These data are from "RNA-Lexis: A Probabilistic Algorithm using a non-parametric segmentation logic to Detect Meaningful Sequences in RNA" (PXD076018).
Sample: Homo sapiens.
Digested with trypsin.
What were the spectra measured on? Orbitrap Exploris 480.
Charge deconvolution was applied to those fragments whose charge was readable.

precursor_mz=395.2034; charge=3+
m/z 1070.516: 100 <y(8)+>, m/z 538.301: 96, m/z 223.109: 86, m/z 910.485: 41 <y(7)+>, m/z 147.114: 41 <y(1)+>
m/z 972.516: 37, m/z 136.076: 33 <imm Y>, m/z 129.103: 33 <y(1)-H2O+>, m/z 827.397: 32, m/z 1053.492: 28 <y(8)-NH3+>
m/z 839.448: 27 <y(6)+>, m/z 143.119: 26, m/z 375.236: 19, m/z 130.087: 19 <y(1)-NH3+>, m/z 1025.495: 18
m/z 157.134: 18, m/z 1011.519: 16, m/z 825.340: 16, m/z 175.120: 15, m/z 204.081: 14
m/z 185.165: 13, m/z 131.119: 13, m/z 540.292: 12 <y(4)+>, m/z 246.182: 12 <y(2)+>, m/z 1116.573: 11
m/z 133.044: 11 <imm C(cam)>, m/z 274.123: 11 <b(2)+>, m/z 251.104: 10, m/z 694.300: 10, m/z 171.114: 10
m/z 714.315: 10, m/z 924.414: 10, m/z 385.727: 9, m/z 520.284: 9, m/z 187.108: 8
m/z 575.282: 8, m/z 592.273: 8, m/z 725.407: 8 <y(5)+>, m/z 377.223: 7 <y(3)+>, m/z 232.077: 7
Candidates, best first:
* IC(+57.02)ANK(+57.02)YMVK (0.90)
Theoretical neutral mass: 1182.5889 Da
Precursor mass error: -0.5 ppm
Share of listed intensity explained: 42%
Measured neutral mass: 1182.588 Da